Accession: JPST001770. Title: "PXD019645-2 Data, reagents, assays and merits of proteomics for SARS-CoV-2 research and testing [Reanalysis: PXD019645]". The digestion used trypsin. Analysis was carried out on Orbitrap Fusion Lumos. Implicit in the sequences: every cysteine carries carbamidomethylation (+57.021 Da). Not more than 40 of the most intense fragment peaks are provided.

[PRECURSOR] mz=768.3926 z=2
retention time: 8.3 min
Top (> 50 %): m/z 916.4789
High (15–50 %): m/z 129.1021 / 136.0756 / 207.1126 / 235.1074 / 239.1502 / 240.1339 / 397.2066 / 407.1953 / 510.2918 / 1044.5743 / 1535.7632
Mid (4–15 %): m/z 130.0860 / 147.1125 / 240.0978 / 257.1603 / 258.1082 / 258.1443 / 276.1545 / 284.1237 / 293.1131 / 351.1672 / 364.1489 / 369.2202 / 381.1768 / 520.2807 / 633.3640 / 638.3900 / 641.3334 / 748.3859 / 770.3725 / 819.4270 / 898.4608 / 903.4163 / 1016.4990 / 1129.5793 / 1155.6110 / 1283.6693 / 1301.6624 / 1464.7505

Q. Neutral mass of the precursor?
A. The neutral mass is 1534.771 Da, from (m/z − 1.00728) × 2.

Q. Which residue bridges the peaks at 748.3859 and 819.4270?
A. The distance between the peaks is 71.0411, which fits the residue mass of alanine (A), 71.0371.

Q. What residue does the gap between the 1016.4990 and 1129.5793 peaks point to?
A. For a gap of 113.0803, the match is leucine or isoleucine (L/I), with residue mass 113.0841.

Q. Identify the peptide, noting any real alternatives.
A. AYEQKPADLLMEK
Assignment confidence: high, 99%
Competing matches: n/a

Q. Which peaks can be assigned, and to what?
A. y1 147.1125, y2 276.1545, y3 407.1953, y4 520.2807, y5 633.3640, y6 748.3859, y7 819.4270, y8 916.4789, y9 1044.5743, y11 1301.6624, y12 1464.7505, b2 235.1074, b3 364.1489, b8 903.4163, b9 1016.4990, b10 1129.5793, y1-H2O 129.1021, y1-NH3 130.0860, y2-H2O 258.1443, y8-H2O 898.4608, y10-NH3 1155.6110, y11-H2O 1283.6693, b7-H2O 770.3725, a2 207.1126, int EQ-H2O 240.0978, int QK 257.1603, int EQ 258.1082, int PAD 284.1237, int YE 293.1131, int PADL 397.2066, int PADLL 510.2918, int PADLLM 641.3334, immonium Y 136.0756

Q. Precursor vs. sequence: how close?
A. +0.3 ppm, based on a calculated m/z of 768.3923.

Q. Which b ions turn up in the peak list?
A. b2, b3, b8, b9 and b10.

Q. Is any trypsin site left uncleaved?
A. No missed sites.